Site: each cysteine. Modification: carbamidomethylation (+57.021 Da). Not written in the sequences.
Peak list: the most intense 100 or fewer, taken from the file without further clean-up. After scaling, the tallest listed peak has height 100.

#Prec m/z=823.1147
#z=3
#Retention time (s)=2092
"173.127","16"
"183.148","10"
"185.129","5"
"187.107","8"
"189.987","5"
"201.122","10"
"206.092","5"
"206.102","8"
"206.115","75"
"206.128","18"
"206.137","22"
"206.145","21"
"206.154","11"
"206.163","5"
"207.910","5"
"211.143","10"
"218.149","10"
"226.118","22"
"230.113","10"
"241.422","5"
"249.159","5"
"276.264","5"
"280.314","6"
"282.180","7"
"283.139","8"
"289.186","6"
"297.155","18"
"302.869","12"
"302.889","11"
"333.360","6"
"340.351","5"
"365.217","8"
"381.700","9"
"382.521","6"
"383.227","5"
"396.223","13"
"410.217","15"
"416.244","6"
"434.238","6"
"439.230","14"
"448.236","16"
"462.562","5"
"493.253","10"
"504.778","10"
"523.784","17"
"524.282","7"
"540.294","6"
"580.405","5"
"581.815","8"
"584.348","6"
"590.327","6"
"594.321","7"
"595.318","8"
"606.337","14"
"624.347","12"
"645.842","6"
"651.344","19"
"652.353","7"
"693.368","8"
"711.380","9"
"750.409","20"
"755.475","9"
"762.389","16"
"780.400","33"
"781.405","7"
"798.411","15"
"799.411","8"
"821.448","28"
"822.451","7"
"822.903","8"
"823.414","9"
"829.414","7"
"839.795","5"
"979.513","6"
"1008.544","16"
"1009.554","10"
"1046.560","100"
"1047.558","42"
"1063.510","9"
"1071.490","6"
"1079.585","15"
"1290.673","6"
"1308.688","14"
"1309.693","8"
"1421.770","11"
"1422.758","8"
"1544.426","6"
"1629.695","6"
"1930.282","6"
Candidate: (+26.02)-HFVTISSPLATQIPQAVGAAYAAK
Reliability: likely
Observed mass: 2466.322 Da
Peak assignments: 183.148: internal PL-CO | 185.129: internal LA | 201.122: y2-NH3 | 211.143: internal PL | 218.149: y2 | 226.118: internal PQ | 230.113: internal TQ | 282.180: internal PLA | 289.186: y3 | 297.155: internal PQA | 383.227: internal PLAT | 396.223: internal PQAV | 410.217: b3 | 434.238: y4-H2O | 439.230: b8-H2O^2 | 448.236: b8^2 | 493.253: b4-H2O | 504.778: b9^2 | 523.784: y11^2 | 524.282: internal PQAVGA | 540.294: b10^2 | 581.815: b11-H2O^2 | 594.321: y6 | 606.337: b5-H2O | 624.347: b5 | 645.842: b12-H2O^2 | 651.344: y7 | 693.368: b6-H2O | 711.380: b6 | 750.409: y8 | 780.400: b7-H2O | 781.405: b7-H2O+i | 798.411: b7 | 799.411: b7+i | 821.448: y9 | 822.451: y9+i | 1008.544: b9 | 1009.554: b9+i | 1046.560: y11 | 1047.558: y11+i | 1079.585: b10 | 1290.673: b12-H2O | 1308.688: b12 | 1309.693: b12+i | 1421.770: b13

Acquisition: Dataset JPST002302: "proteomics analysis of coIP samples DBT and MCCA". This one is from Mus musculus. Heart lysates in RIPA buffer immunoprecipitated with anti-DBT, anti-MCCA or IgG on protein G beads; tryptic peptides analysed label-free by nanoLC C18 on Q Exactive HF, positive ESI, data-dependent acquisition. The enzyme used for digestion was trypsin. Fragmentation method: HCD.